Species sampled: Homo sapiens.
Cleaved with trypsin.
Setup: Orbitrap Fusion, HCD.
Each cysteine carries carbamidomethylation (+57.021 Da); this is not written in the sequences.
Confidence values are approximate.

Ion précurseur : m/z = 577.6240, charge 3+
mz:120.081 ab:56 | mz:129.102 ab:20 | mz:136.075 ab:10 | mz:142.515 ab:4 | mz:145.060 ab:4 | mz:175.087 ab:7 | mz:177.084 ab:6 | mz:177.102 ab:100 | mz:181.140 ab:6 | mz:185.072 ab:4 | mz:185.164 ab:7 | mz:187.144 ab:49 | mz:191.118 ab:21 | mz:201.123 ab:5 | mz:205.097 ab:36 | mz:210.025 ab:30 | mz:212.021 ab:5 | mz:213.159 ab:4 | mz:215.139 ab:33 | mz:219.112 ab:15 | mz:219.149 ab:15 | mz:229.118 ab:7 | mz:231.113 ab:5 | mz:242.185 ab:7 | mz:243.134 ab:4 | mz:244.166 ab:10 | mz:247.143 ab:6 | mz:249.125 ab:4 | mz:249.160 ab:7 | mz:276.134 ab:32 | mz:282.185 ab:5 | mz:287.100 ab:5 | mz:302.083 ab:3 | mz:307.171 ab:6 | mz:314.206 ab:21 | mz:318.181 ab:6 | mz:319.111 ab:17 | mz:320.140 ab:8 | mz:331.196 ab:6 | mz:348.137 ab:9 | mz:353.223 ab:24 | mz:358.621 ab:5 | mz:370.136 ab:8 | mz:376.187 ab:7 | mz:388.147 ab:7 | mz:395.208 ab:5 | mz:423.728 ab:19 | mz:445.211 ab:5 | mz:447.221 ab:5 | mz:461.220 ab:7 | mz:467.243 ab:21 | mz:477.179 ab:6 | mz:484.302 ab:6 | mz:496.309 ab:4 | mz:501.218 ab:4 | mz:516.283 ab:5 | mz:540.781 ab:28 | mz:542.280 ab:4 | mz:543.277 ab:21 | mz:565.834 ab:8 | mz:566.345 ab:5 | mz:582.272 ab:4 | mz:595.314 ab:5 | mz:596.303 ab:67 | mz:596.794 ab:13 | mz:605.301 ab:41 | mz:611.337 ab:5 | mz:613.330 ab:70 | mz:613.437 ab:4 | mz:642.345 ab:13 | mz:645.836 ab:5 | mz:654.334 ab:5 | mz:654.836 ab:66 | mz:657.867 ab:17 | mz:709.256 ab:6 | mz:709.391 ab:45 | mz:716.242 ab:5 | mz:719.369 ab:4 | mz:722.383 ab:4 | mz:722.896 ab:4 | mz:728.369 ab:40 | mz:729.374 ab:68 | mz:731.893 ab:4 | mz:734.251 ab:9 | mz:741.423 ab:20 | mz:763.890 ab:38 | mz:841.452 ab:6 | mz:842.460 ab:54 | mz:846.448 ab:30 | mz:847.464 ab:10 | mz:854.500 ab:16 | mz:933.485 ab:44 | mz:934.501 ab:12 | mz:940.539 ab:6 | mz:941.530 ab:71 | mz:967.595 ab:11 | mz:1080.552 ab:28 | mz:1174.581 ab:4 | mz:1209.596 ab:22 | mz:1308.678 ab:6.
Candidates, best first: {"GFAFVEFSHLQDATR[+6.0201]": "99%"}
Formula: C73[13C]6H113N21O23
Explained intensity: 51%
Cleavages seen: 12 of 14
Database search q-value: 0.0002
From protein: RNA-binding protein 10 (RBM10, P98175)
Position in protein: 172-186
Protein's organism: Homo sapiens
Stretches of unproven order: G1-F2, Q11-D12
Peak annotations:
mz,ion
177.102,a2
596.303,y5
654.836,y11²⁺
120.081,Imm-F
709.391,y6
933.485,y8
605.301,y10²⁺
728.369,y12²⁺
763.890,y13²⁺
205.097,b2
276.134,b3
846.448,y7
540.781,y9²⁺
1080.552,y9
353.223,y3
1209.596,y10
191.118,internal FA-CO
467.243,y8²⁺
423.728,y7²⁺
219.112,internal FA
219.149,internal FV-CO
596.794,y10-NH3²⁺
229.118,internal VE
376.187,internal FVE
247.143,internal FV
1308.678,y11
181.140,y1
318.181,internal AFV
201.123,internal VE-CO
447.221,internal AFVE
645.836,y11-H2O²⁺
282.185,y2
719.369,y12-H2O²⁺